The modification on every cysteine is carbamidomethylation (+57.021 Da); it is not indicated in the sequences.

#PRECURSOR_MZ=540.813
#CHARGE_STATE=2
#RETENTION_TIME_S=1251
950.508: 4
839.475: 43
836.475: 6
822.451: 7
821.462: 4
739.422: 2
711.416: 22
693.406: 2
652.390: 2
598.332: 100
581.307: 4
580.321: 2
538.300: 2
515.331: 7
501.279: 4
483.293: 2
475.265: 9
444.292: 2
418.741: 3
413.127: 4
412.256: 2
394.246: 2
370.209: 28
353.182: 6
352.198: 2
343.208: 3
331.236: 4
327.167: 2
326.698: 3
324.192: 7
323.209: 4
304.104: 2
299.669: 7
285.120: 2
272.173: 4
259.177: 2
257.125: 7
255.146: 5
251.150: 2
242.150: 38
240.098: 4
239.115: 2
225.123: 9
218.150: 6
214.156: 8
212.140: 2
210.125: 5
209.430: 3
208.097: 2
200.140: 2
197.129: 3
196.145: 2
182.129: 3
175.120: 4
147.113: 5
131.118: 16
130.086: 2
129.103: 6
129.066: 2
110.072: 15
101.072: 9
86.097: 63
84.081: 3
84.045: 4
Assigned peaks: y1 +R 175.120, y2 +P 272.173, y3 +A 343.208, y5 +GT 501.279, y6 +P 598.332, y6++ 299.669, y7 +L 711.416, y8 +Q 839.475, b2 +IQ 242.150, b3 +Q 370.209, b4 +L 483.293, y2-NH3 255.146, y6-H2O 580.321, y6-NH3 581.307, y7-H2O 693.406, y8-H2O 821.462, y8-NH3 822.451, y9-NH3 950.508, y9-H2O++ 475.265, b2-NH3 225.123, b3-H2O 352.198, b3-NH3 353.182, a2 214.156, internal-QQ 257.125, internal-PGTA 327.167, imm(Q-NH3) 84.045, imm(L/I) 86.097, imm(Q) 101.072
Proposed sequence: IQQLPGTAPR
Chance of being right: 99%
Next best: none found
Modifications: none
Elemental formula: C47H81N15O14
Explained intensity: 74%
Bond coverage: 7 of 9
Precursor neutral mass: 1079.611 Da
Termini: one end was not made by the enzyme

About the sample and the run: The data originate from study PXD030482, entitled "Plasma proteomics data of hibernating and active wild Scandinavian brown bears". The sample is from Ursus arctos arctos. Conditions of this sample: material: blood plasma (EDTA); extract: 50K MWCO filter permeate. The digesting enzyme was trypsin. For these measurements the instrument was Q Exactive HF and fragmentation was done by HCD.